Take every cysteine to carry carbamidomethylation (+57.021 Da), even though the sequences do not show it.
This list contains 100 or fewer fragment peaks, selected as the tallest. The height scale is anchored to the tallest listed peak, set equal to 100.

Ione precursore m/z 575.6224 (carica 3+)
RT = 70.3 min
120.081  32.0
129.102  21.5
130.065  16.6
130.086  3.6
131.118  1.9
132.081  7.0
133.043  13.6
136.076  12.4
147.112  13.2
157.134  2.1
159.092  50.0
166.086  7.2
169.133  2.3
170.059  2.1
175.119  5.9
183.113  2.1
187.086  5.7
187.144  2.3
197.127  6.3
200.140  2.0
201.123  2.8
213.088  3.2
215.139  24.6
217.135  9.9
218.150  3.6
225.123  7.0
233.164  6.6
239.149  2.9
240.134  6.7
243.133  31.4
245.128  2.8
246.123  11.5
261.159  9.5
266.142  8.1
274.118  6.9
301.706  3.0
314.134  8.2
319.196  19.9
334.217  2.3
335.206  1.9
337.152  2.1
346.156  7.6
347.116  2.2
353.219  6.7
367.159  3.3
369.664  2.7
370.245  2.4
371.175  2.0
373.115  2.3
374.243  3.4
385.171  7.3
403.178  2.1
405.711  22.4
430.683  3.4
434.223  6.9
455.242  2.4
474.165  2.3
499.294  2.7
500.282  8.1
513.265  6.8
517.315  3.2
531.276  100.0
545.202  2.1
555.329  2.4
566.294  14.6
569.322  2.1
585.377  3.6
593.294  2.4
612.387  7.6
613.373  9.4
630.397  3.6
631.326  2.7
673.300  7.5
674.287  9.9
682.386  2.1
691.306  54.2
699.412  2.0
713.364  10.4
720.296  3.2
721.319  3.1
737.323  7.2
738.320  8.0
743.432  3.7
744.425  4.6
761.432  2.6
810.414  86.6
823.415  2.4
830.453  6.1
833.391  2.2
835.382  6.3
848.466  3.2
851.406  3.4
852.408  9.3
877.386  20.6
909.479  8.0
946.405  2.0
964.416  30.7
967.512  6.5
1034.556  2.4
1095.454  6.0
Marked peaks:
147.112	y1
218.150	y2
319.196	y3
434.223	y4
531.276	y5
266.142	y5++
691.306	y6
346.156	y6++
877.386	y7
964.416	y8
1095.454	y9
370.245	b3
517.315	b4
630.397	b5
761.432	b6
848.466	b7
1034.556	b8
129.102	y1-H2O
130.086	y1-NH3
200.140	y2-H2O
201.123	y2-NH3
513.265	y5-H2O
673.300	y6-H2O
674.287	y6-NH3
337.152	y6-H2O++
430.683	y7-NH3++
946.405	y8-H2O
239.149	b2-H2O
240.134	b2-NH3
120.081	b2-H2O++
353.219	b3-NH3
499.294	b4-H2O
500.282	b4-NH3
612.387	b5-H2O
613.373	b5-NH3
743.432	b6-H2O
830.453	b7-H2O
213.088	PD internal
233.164	LF-CO internal
246.123	SW-CO internal
261.159	LF internal
274.118	SW internal
314.134	PDT internal
347.116	WC internal
373.115	CPD internal
374.243	LFL internal
385.171	PDTA internal
474.165	CPDT internal
133.043	imm. C(cam)
159.092	imm. W
Putative IDs:
1. QKLFLMSWCPDTAK | 0.99
PTMs: only the fixed ones | Precursor error: +1.6 ppm | Matched intensity: 59% | Bonds covered: 11 of 13 | Protein match: ADF-H domain-containing protein (100113672, A0A7M7LJ61) | Precursor neutral mass: 1723.845 Da | Residues the ladder does not order: Q1-L3
Likely also present: ELVPFYVER, 2+, precursor 576.31. Ions: y1 175.119, b2 243.133, y4 566.294, y5 713.364, y6 810.414, y7 909.479

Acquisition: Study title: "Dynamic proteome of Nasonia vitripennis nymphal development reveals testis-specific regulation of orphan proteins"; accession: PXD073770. Species: Nasonia vitripennis. Protease for the digest: trypsin. Instrument: Q Exactive HF.